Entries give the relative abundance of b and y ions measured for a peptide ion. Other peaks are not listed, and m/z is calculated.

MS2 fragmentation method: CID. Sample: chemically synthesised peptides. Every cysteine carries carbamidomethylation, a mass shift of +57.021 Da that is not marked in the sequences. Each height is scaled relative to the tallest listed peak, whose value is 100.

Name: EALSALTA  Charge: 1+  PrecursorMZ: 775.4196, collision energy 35
[585.324, 100.0] (b6);
[686.372, 77.5] (b7);
[472.240, 31.6] (b5);
[462.256, 6.1] (y5);
[575.340, 6.1] (y6);
[314.171, 5.1] (b3);
[401.203, 2.0] (b4);
[375.224, 1.0] (y4);
[646.377, 1.0] (y7)

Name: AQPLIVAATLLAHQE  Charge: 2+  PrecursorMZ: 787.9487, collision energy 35
[688.401, 100.0] (y13^2);
[597.299, 65.0] (y5);
[1052.573, 44.0] (y10);
[413.178, 41.0] (y3);
[1091.682, 38.0] (b11);
[1162.719, 37.0] (b12);
[484.215, 36.0] (y4);
[953.505, 33.0] (y9);
[1375.794, 32.0] (y13);
[882.468, 30.0] (y8);
[1299.778, 30.0] (b13);
[811.431, 28.0] (y7);
[693.429, 27.0] (b7);
[710.383, 23.0] (y6);
[764.466, 22.0] (b8);
[865.514, 19.0] (b9);
[978.598, 18.0] (b10);
[523.324, 17.0] (b5);
[622.392, 17.0] (b6);
[714.422, 16.0] (b14^2);
[1165.658, 12.0] (y11);
[276.119, 8.0] (y2);
[410.240, 4.0] (b4);
[650.393, 3.0] (b13^2);
[752.430, 3.0] (y14^2);
[639.874, 2.0] (y12^2);
[1427.837, 1.0] (b14)

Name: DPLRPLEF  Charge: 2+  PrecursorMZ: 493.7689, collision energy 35
[821.452, 100.0] (b7);
[411.229, 88.0] (b7^2);
[482.272, 87.0] (b4);
[505.266, 73.0] (y4);
[166.086, 41.0] (y1);
[692.409, 33.0] (b6);
[661.367, 25.0] (y5);
[436.255, 13.0] (y7^2);
[774.451, 13.0] (y6);
[326.171, 11.0] (b3);
[295.129, 9.0] (y2);
[213.087, 5.0] (b2);
[346.708, 4.0] (b6^2);
[387.729, 4.0] (y6^2);
[408.213, 1.0] (y3);
[579.325, 1.0] (b5)

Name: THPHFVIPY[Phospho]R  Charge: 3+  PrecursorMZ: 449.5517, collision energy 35
[515.201, 100.0] (y3);
[554.771, 85.0] (y8^2);
[416.727, 67.0] (b7^2);
[360.185, 63.0] (b6^2);
[628.285, 37.0] (y4);
[239.114, 25.0] (b2);
[719.362, 25.0] (b6);
[437.715, 24.0] (y6^2);
[258.104, 21.0] (y3^2);
[314.646, 16.0] (y4^2);
[310.651, 15.0] (b5^2);
[473.226, 14.0] (b4);
[620.294, 11.0] (b5);
[727.354, 11.0] (y5);
[418.149, 7.0] (y2);
[364.181, 6.0] (y5^2);
[874.422, 6.0] (y6);
[175.119, 5.0] (y1);
[832.446, 4.0] (b7);
[506.244, 3.0] (y7^2);
[586.768, 3.0] (b9^2);
[336.167, 2.0] (b3);
[623.300, 2.0] (y9^2)

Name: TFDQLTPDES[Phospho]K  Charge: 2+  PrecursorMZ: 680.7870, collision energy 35
[655.233, 100.0] (y5);
[756.281, 63.0] (y6);
[706.341, 32.0] (b6);
[605.293, 30.0] (b5);
[1112.451, 25.0] (y9);
[492.209, 19.0] (b4);
[869.365, 16.0] (y7);
[558.181, 12.0] (y4);
[249.123, 11.0] (b2);
[364.150, 10.0] (b3);
[443.154, 3.0] (y3);
[499.216, 3.0] (y8^2);
[918.420, 3.0] (b8);
[314.111, 2.0] (y2);
[997.424, 2.0] (y8);
[1047.463, 2.0] (b9);
[435.186, 1.0] (y7^2);
[556.729, 1.0] (y9^2);
[630.263, 1.0] (y10^2)

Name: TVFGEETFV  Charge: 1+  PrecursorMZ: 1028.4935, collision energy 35
[911.415, 100.0] (b8);
[828.377, 51.9] (y7);
[764.346, 44.2] (b7);
[663.298, 23.1] (b6);
[534.256, 7.7] (b5);
[681.309, 7.7] (y6);
[495.245, 3.8] (y4)

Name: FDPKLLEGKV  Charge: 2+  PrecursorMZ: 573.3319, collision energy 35
[442.284, 100.0] (y8^2);
[883.561, 10.0] (y8);
[514.792, 9.0] (b9^2);
[545.329, 7.0] (y5);
[658.413, 5.0] (y6);
[843.461, 5.0] (b7);
[303.203, 4.0] (y3);
[499.798, 4.0] (y9^2);
[263.103, 3.0] (b2);
[432.245, 2.0] (y4);
[488.250, 2.0] (b4);
[714.419, 2.0] (b6);
[601.334, 1.0] (b5);
[900.483, 1.0] (b8);
[1028.578, 1.0] (b9)

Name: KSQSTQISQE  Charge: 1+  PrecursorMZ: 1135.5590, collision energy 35
[773.415, 100.0] (b7);
[988.506, 76.0] (b9);
[860.447, 28.0] (b8);
[532.273, 20.0] (b5);
[920.432, 17.0] (y8);
[1007.464, 10.0] (y9);
[660.331, 8.0] (b6);
[792.373, 4.0] (y7)

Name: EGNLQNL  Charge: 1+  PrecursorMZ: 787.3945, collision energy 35
[542.257, 100.0] (b5);
[656.300, 75.0] (b6);
[374.203, 41.7] (y3);
[414.198, 37.5] (b4);
[301.114, 18.8] (b3);
[601.330, 18.8] (y5);
[487.287, 14.6] (y4);
[658.352, 8.3] (y6)

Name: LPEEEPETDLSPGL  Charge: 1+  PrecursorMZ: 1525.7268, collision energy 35
[1240.558, 100.0] (b11);
[1040.442, 52.0] (b9);
[1153.526, 40.0] (b10);
[928.462, 35.0] (y9);
[1394.632, 14.0] (b13);
[824.367, 12.0] (b7);
[598.272, 11.0] (b5);
[925.415, 9.0] (b8);
[1057.505, 7.0] (y10);
[1186.547, 7.0] (y11);
[695.325, 5.0] (b6);
[702.367, 4.0] (y7);
[1337.611, 4.0] (b12);
[1412.643, 1.0] (y13)